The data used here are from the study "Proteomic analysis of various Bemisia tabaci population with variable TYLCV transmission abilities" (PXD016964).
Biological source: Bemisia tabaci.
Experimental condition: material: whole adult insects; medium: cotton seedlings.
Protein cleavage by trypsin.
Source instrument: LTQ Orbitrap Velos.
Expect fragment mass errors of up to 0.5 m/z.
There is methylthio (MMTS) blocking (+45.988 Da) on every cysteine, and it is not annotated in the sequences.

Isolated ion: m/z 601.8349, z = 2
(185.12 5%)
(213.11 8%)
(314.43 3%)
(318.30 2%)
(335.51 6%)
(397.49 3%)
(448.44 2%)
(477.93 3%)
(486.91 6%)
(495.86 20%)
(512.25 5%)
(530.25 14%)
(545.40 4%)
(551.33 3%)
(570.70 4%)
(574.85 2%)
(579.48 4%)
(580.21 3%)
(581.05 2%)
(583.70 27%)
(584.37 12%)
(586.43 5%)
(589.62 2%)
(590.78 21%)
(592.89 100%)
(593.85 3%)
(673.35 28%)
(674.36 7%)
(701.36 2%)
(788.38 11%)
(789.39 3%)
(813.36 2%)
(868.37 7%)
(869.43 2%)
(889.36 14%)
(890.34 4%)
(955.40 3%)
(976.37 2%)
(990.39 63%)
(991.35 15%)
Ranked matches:
- LVTTDPQISTK 99%
Elemental formula: C52H91N13O19
Precursor mass error: -0.1 ppm
Cleavages seen: 7 of 10
From protein: Nuclear migration protein nudC (BEMITA_LOCUS1751, A0A9P0A2P2)
Protein positions: 256-266
What each peak is: a2 (185.12); b2 (213.11); y9^2+ (495.86); b5-H2O (512.25); b5 (530.25); y10^2+ (545.40); precursor-H2O^2+ (592.89); y6 (673.35); y6 iso1 (674.36); y7 (788.38); y7 iso1 (789.39); b8 (868.37); b8 iso1 (869.43); y8 (889.36); y8 iso1 (890.34); b9 (955.40); y9 (990.39); y9 iso1 (991.35)